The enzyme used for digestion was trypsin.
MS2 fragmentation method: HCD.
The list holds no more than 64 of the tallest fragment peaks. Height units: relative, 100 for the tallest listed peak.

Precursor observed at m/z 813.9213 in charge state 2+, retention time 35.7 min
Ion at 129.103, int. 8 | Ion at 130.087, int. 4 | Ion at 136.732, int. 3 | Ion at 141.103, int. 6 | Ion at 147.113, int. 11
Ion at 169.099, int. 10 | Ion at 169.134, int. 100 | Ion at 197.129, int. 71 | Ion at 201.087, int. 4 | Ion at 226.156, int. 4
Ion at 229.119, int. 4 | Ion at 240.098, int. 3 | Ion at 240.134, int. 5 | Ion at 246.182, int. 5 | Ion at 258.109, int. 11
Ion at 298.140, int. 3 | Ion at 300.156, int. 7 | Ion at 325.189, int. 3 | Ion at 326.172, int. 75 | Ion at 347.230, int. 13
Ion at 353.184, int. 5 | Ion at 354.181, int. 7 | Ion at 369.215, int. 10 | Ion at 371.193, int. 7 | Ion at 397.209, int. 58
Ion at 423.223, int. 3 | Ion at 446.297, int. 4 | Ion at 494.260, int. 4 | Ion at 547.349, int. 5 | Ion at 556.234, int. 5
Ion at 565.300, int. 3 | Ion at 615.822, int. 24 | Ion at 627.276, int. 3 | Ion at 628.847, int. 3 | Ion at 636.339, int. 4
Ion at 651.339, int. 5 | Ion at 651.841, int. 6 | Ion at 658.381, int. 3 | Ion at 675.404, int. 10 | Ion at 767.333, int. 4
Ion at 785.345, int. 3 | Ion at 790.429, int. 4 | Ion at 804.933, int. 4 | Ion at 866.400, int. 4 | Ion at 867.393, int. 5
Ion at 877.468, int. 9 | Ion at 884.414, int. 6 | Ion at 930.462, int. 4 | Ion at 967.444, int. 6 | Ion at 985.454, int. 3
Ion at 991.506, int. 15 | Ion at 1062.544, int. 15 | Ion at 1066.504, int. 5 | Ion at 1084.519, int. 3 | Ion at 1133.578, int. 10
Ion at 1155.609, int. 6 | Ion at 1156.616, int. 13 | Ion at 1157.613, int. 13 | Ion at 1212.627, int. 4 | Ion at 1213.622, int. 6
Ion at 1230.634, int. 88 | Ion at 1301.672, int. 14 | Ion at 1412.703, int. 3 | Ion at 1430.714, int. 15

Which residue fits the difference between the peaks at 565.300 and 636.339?
Observed difference: 71.039. Matching residue: alanine (A). Residue mass: 71.037.

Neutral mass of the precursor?
Subtract 1.00728 from the m/z and multiply the result by 2: 1625.828 Da.

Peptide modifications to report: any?
The answer is no.

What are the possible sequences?
PVEAPAANSDQTVTVK
Certainty: 0.99
Could also be: nothing close

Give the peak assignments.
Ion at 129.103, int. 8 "y1-H2O" | Ion at 130.087, int. 4 "y1-NH3" | Ion at 136.732, int. 3 "unassigned" | Ion at 141.103, int. 6 "int. AP-CO" | Ion at 147.113, int. 11 "y1"
Ion at 169.099, int. 10 "int. AP" | Ion at 169.134, int. 100 "a2" | Ion at 197.129, int. 71 "b2" | Ion at 201.087, int. 4 "int. EA" | Ion at 226.156, int. 4 "unassigned"
Ion at 229.119, int. 4 "int. VE" | Ion at 240.098, int. 3 "unassigned" | Ion at 240.134, int. 5 "int. APA" | Ion at 246.182, int. 5 "y2" | Ion at 258.109, int. 11 "unassigned"
Ion at 298.140, int. 3 "int. EAP" | Ion at 300.156, int. 7 "int. VEA" | Ion at 325.189, int. 3 "unassigned" | Ion at 326.172, int. 75 "b3" | Ion at 347.230, int. 13 "y3"
Ion at 353.184, int. 5 "unassigned" | Ion at 354.181, int. 7 "unassigned" | Ion at 369.215, int. 10 "a4" | Ion at 371.193, int. 7 "unassigned" | Ion at 397.209, int. 58 "b4"
Ion at 423.223, int. 3 "unassigned" | Ion at 446.297, int. 4 "y4" | Ion at 494.260, int. 4 "b5" | Ion at 547.349, int. 5 "y5" | Ion at 556.234, int. 5 "int. PAANSD"
Ion at 565.300, int. 3 "b6" | Ion at 615.822, int. 24 "y12 2+" | Ion at 627.276, int. 3 "unassigned" | Ion at 628.847, int. 3 "unassigned" | Ion at 636.339, int. 4 "b7"
Ion at 651.339, int. 5 "y13 2+" | Ion at 651.841, int. 6 "y13 2+ M+1" | Ion at 658.381, int. 3 "y6-NH3" | Ion at 675.404, int. 10 "y6" | Ion at 767.333, int. 4 "unassigned"
Ion at 785.345, int. 3 "unassigned" | Ion at 790.429, int. 4 "y7" | Ion at 804.933, int. 4 "unassigned" | Ion at 866.400, int. 4 "unassigned" | Ion at 867.393, int. 5 "unassigned"
Ion at 877.468, int. 9 "y8" | Ion at 884.414, int. 6 "unassigned" | Ion at 930.462, int. 4 "unassigned" | Ion at 967.444, int. 6 "unassigned" | Ion at 985.454, int. 3 "unassigned"
Ion at 991.506, int. 15 "y9" | Ion at 1062.544, int. 15 "y10" | Ion at 1066.504, int. 5 "unassigned" | Ion at 1084.519, int. 3 "unassigned" | Ion at 1133.578, int. 10 "y11"
Ion at 1155.609, int. 6 "unassigned" | Ion at 1156.616, int. 13 "unassigned" | Ion at 1157.613, int. 13 "unassigned" | Ion at 1212.627, int. 4 "y12-H2O" | Ion at 1213.622, int. 6 "y12-H2O M+1"
Ion at 1230.634, int. 88 "y12" | Ion at 1301.672, int. 14 "y13" | Ion at 1412.703, int. 3 "y14-H2O" | Ion at 1430.714, int. 15 "y14"

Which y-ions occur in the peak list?
y1, y2, y3, y4, y5, y6, y7, y8, y9, y10, y11, y12, y13 and y14.

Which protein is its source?
Brain acid soluble protein 1 (BASP1, P80723), residues 211 to 226.

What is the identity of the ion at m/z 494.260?
The peak at m/z 494.260 is the ion b5, which here means the first 5 residues (PVEAP), charge 1+.

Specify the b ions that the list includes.
b2, b3, b4, b5, b6 and b7.